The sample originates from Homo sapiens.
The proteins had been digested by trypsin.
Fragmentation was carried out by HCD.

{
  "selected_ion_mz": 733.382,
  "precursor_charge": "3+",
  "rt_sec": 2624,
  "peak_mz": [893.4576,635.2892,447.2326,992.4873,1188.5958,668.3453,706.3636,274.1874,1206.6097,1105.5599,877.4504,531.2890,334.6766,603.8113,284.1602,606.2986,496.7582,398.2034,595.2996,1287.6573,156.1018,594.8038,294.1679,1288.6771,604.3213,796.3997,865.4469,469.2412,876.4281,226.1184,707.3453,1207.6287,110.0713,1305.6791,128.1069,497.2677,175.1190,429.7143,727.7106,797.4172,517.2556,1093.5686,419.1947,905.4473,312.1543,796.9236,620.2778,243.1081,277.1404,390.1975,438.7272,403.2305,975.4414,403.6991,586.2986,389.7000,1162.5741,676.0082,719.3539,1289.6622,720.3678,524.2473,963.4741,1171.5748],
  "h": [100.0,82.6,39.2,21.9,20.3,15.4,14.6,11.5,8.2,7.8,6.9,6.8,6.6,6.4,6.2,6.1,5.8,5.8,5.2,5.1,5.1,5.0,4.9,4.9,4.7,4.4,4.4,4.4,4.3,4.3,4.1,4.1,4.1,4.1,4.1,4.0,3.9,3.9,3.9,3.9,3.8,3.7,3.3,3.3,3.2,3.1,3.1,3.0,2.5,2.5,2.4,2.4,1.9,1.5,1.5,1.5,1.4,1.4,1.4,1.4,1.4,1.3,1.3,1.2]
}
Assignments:
110.07 → imm H
128.11 → a1
156.10 → b1
175.12 → y1
226.12 → internal PQ
243.11 → internal QN
274.19 → y2
284.16 → b2
334.68 → y5(2+)
389.70 → y6-H2O(2+)
390.20 → y6-NH3(2+)
398.20 → b3
403.23 → y3
447.23 → y7(2+)
469.24 → b4
531.29 → y4
594.80 → b11-H2O(2+)
595.30 → b11-NH3(2+)
603.81 → b11(2+)
606.30 → b5
620.28 → internal PQHQE
668.35 → y5
707.35 → b6
727.71 → prec-NH3(3+)
796.40 → y6
796.92 → y14(2+)
865.45 → y15(2+)
876.43 → y7-NH3
877.45 → b8
893.46 → y7
992.49 → b9
1093.57 → y9
1105.56 → b10
1188.60 → b11-H2O
1206.61 → b11
1287.66 → b12-H2O
1305.68 → b12
ID: [+42.0106]-LQNAHTGLDLTVPQHQEVR
Confidence in the match: 99%
Modifications: acetylation on the N-terminus | Theoretical neutral mass: 2197.1240 Da | Matched intensity: 68% | Bonds covered: 17 of 18 | From protein: HCLS1-binding protein 3 (HS1BP3, Q53T59) | Location: 13-31 | Species: Homo sapiens | Measured neutral mass: 2197.124 Da | Residues whose order the peaks leave open: G7-L8